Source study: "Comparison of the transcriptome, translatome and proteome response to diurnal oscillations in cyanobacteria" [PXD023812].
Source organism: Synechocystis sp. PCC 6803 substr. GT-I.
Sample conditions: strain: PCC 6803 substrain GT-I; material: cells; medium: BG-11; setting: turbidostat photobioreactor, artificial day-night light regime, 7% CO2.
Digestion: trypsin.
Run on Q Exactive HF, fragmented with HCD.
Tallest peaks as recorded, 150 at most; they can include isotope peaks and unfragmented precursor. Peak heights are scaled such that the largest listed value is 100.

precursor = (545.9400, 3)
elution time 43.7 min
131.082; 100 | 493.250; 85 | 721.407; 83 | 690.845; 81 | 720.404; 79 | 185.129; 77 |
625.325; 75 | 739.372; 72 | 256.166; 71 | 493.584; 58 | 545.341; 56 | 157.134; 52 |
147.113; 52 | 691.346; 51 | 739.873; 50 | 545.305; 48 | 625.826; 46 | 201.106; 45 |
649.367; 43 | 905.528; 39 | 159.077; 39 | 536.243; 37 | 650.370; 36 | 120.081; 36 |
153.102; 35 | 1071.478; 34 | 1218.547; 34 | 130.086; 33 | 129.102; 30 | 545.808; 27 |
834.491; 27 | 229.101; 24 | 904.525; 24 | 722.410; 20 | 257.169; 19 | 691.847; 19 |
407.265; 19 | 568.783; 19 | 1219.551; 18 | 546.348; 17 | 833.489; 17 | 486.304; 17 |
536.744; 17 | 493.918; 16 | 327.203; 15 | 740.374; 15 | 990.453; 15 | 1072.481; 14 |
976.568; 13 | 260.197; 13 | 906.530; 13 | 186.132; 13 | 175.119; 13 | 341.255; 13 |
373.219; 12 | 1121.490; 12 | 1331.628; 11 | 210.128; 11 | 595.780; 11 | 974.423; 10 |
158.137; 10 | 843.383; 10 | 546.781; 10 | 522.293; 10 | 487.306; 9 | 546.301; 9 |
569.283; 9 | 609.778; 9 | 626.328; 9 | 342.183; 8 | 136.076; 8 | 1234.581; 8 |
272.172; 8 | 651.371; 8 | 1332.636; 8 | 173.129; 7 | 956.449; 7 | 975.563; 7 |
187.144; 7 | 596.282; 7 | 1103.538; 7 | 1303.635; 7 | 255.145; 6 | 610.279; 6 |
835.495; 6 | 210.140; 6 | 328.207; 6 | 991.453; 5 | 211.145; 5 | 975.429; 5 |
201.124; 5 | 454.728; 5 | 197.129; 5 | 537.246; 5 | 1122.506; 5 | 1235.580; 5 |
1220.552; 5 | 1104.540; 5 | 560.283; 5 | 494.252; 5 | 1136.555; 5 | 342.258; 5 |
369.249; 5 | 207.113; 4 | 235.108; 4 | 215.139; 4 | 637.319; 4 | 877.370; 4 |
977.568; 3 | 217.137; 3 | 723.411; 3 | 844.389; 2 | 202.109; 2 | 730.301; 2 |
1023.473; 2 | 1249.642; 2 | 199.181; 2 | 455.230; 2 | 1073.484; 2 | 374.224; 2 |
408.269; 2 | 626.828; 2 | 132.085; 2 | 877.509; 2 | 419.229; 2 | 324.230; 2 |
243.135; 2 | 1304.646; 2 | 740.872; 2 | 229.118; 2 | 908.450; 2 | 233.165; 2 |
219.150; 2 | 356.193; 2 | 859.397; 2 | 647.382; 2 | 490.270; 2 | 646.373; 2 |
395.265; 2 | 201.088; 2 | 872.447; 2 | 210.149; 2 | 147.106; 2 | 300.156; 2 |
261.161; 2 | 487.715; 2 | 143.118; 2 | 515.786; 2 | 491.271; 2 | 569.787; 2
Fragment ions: y1 +K at 147.113; y2 +I at 260.197; y3 +F at 407.265; y4 +D at 522.293; y5 +D at 637.319; y7 +RD at 908.450; y7++ at 454.728; y8 +D at 1023.473; y9 +L at 1136.555; y9++ at 568.783; y10 +L at 1249.642; y10++ at 625.325; y11++ +M at 690.845; y12++ +P at 739.372; y12+++ at 493.250; b2 +SA at 159.077; y1-H2O at 129.102; y1-NH3 at 130.086; a2 at 131.082; internal-PML at 342.183; imm. F at 120.081; a2 13C at 132.085; y3 13C at 408.269; y7++ 13C at 455.230; y12+++ 13C at 493.584; y12+++ 13C2 at 493.918; y12+++ 13C3 at 494.252; y9++ 13C at 569.283; y9++ 13C2 at 569.787; y10++ 13C at 625.826; y10++ 13C2 at 626.328; y10++ 13C3 at 626.828; y11++ 13C at 691.346; y11++ 13C2 at 691.847; y12++ 13C at 739.873; y12++ 13C2 at 740.374; y12++ 13C3 at 740.872
Shortlist:
1) SAPMLLDRDDDFIK [99%]
Modifications: none
Theoretical neutral mass: 1634.7974 Da
Mass error: +0.5 ppm
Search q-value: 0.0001
Protein match: Ribonuclease E (rne, P72656)
Taxon: Synechocystis sp.
Order not fixed by the main ion series: S1-A2, R8-D9